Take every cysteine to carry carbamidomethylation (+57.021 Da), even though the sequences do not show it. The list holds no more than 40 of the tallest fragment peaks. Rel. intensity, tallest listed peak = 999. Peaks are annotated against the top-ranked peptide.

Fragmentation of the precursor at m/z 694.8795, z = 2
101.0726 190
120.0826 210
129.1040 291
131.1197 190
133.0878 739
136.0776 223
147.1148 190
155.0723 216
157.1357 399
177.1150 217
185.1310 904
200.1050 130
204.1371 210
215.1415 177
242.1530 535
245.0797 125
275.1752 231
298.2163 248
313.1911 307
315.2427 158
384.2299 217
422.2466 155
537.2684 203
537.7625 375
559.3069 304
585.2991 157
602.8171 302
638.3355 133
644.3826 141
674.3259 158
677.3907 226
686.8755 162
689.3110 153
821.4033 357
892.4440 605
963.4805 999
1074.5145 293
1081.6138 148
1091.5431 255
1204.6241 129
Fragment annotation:
ion	m/z
immonium Q	101.0726
immonium F	120.0826
y1-H2O	129.1040
y1	147.1148
a2	157.1357
b2	185.1310
internal QA	200.1050
y2	204.1371
internal LQ	242.1530
y3	275.1752
b3	298.2163
internal ALQ	313.1911
internal ALQA	384.2299
y4	422.2466
y10-H2O++	537.2684
y10-NH3++	537.7625
y5	559.3069
y11++	602.8171
y12++	638.3355
y7	821.4033
y8	892.4440
y9	963.4805
y10-NH3	1074.5145
y10	1091.5431
y11	1204.6241
Peptide: LALQAAFDHFAGK (99%)
Modifications: none
Elemental formula: C65H97N17O17
Error: +14.1 ppm
Explained intensity: 72%
Bonds covered: 11 of 12
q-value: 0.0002
Species: Carnobacterium maltaromaticum
Residues whose order the peaks leave open: F7-D8

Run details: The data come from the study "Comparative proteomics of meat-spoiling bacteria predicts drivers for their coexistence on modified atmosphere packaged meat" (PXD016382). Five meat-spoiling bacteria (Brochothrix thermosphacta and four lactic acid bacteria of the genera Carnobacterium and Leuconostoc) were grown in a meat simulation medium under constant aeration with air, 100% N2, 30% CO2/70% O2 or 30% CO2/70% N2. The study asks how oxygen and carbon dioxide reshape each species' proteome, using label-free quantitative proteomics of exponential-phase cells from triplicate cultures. The sample: material: bacterial cells; medium: meat simulation medium; time: exponential growth phase. The proteins were cleaved with trypsin. Acquired on Q Exactive HF-X with HCD.